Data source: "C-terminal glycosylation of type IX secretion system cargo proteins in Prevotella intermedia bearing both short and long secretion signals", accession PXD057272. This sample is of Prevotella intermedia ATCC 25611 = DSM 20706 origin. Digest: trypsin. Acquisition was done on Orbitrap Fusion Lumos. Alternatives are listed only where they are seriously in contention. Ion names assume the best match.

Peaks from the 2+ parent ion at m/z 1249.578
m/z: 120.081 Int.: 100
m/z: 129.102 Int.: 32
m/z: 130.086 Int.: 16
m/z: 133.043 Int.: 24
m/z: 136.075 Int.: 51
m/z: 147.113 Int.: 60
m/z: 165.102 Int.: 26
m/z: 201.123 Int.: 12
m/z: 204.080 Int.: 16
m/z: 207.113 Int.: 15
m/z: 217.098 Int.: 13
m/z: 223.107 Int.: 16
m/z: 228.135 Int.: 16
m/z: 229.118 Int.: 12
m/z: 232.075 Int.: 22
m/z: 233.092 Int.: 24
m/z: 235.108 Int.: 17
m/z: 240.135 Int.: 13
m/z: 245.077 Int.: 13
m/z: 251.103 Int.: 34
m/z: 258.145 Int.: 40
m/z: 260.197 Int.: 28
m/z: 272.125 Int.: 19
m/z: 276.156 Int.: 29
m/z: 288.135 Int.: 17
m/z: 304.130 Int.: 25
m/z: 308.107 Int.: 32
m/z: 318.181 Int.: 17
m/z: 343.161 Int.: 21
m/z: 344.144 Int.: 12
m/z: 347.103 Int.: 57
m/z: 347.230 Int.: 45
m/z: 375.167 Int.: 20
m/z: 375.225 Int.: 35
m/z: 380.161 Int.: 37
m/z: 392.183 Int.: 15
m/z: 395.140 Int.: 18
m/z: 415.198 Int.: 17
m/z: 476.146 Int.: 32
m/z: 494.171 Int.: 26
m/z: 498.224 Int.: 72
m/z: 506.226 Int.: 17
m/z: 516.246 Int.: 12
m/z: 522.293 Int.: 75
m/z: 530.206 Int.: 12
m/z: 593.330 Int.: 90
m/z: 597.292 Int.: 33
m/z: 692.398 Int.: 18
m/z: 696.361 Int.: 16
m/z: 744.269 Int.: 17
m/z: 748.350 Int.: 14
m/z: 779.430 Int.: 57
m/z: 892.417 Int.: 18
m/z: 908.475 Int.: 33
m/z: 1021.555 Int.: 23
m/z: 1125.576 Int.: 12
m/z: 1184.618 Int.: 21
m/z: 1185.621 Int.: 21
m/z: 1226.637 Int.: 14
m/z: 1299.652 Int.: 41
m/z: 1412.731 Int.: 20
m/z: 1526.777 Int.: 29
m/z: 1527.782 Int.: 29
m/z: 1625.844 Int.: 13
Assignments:
* 120.081 = immonium F
* 129.102 = y1-H2O
* 130.086 = y1-NH3
* 133.043 = immonium C(cam)
* 136.075 = immonium Y
* 147.113 = y1
* 201.123 = internal EV-CO
* 204.080 = internal C(cam)A-CO
* 207.113 = internal SF-CO
* 217.098 = internal SF-H2O
* 223.107 = a2
* 228.135 = internal NL
* 229.118 = internal EV
* 232.075 = internal C(cam)A
* 233.092 = b2-H2O
* 235.108 = internal SF
* 245.077 = internal DE
* 251.103 = b2
* 258.145 = y2-H2O
* 276.156 = y2
* 308.107 = internal FC(cam)
* 318.181 = internal VAF
* 343.161 = internal EVN
* 344.144 = internal DEV
* 347.103 = internal C(cam)AD
* 375.225 = y3
* 380.161 = b3-H2O
* 392.183 = internal LDY
* 395.140 = internal SFC(cam)
* 476.146 = internal C(cam)ADE
* 494.171 = internal FC(cam)AD
* 506.226 = internal NLDY
* 522.293 = y4
* 593.330 = y5
* 692.398 = y6
* 744.269 = b6
* 779.430 = y7
* 908.475 = y8
* 1021.555 = y9
* 1184.618 = y10
* 1185.621 = y10 iso1
* 1299.652 = y11
* 1412.731 = y12
* 1526.777 = y13
* 1527.782 = y13 iso1
* 1625.844 = y14
Candidate: YSFC(cam)ADEVNLDYLESVAFVEK (confidence 99%)
Bonds covered: 16 of 20 | Organism: Prevotella intermedia | Neutral mass: 2497.141 Da